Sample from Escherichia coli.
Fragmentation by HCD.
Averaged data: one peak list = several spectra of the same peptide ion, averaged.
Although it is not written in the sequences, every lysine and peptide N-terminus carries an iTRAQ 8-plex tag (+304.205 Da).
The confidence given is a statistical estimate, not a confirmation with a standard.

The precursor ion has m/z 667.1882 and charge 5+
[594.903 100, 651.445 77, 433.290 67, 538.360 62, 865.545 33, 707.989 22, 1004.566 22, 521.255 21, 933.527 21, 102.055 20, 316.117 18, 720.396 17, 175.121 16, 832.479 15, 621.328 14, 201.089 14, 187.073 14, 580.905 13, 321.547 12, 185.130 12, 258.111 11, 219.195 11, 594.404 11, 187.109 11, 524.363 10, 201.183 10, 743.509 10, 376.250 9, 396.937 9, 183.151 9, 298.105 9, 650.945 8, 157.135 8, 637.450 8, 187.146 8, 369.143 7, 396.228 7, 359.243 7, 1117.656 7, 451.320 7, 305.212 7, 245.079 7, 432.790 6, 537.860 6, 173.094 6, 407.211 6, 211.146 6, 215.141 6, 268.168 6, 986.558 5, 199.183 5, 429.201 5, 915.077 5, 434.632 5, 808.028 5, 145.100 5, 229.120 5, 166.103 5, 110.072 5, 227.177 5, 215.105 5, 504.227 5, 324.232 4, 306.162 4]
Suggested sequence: AGKPLLIIAEDVEGEALATLVVNTMR (confidence 99%)
Modifications: only the fixed ones
Monoisotopic mass: 3330.9046 Da
From protein: Chaperonin GroEL (groEL, P0A6F5)
Location: 243-268
Organism: Escherichia coli
Fragment assignments: 102.055 -> immonium E; 145.100 -> AT-CO internal; 157.135 -> IA-CO internal; 173.094 -> AT internal; 175.121 -> y1; 183.151 -> PL-CO internal; 185.130 -> IA internal; 187.073 -> EG internal; 187.109 -> DV-CO internal; 187.146 -> TL-CO internal; 199.183 -> LL-CO internal; 201.089 -> AE internal; 211.146 -> PL internal; 215.105 -> DV internal; 215.141 -> TL internal; 227.177 -> LL internal; 229.120 -> VE internal; 245.079 -> ED internal; 258.111 -> GEA internal; 298.105 -> AED-H2O internal; 305.212 -> intact tag; 306.162 -> y2; 316.117 -> AED internal; 324.232 -> PLL internal; 376.250 -> b1; 407.211 -> y3; 429.201 -> IAED internal; 433.290 -> b3(2+); 504.227 -> y4-NH3; 521.255 -> y4; 538.360 -> b5(2+); 594.903 -> b6(2+); 651.445 -> b7(2+); 707.989 -> b8(2+); 743.509 -> b9(2+); 808.028 -> b10(2+); 832.479 -> y7; 915.077 -> b12(2+); 933.527 -> y8; 986.558 -> y9-H2O; 1004.566 -> y9; 1117.656 -> y10